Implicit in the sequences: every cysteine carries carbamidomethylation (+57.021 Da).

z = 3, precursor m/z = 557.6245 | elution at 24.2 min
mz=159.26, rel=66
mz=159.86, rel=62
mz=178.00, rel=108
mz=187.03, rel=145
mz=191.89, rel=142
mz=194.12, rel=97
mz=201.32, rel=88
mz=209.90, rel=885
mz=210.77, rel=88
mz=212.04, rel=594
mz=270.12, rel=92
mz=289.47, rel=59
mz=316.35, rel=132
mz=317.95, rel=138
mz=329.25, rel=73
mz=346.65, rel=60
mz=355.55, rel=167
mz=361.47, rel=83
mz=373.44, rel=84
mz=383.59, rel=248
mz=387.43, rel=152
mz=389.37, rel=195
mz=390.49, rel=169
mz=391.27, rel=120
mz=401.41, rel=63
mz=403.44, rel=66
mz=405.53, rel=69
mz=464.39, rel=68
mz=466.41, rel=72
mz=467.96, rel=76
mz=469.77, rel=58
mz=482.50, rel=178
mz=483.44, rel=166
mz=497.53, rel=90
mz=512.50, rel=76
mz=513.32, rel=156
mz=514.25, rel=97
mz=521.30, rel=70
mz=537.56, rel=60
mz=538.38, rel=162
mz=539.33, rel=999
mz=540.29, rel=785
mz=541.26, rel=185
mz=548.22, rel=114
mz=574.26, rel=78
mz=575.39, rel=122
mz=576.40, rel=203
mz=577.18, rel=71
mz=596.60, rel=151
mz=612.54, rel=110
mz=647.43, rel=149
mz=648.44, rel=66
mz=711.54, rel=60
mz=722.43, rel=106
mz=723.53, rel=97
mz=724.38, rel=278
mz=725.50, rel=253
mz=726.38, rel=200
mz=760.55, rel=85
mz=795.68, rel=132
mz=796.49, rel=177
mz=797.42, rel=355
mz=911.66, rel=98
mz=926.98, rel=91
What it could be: {"SLQPAVDEAIAQSDVK": "fairly high, 90%"}
Chemical formula: C71H119N19O27
Calculated monoisotopic mass: 1669.8523 Da
Precursor mass error: -0.4 ppm
Matched intensity: 24%
Bond coverage: 10 of 15
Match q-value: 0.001
Organism: Streptomyces lividans
Measured neutral mass: 1669.852 Da
Identified fragments:
- 201.32: b2
- 329.25: b3
- 361.47: y3
- 497.53: b5
- 538.38: y10++
- 539.33: b11-H2O++
- 548.22: b11++
- 576.40: y5
- 596.60: b6
- 612.54: b12++
- 647.43: y6
- 648.44: y6 13C
- 711.54: b7
- 760.55: y7
- 911.66: b9

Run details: Sample source (organism): Streptomyces lividans TK24. Sample details: strain: TK24; material: culture supernatant (secretome); medium: minimal medium; time: late-log exponential phase; method: in-solution digestion. For digestion, trypsin was used. Ion dissociation was performed by CID. Fragments were measured at unit resolution, so match them within 0.5 m/z.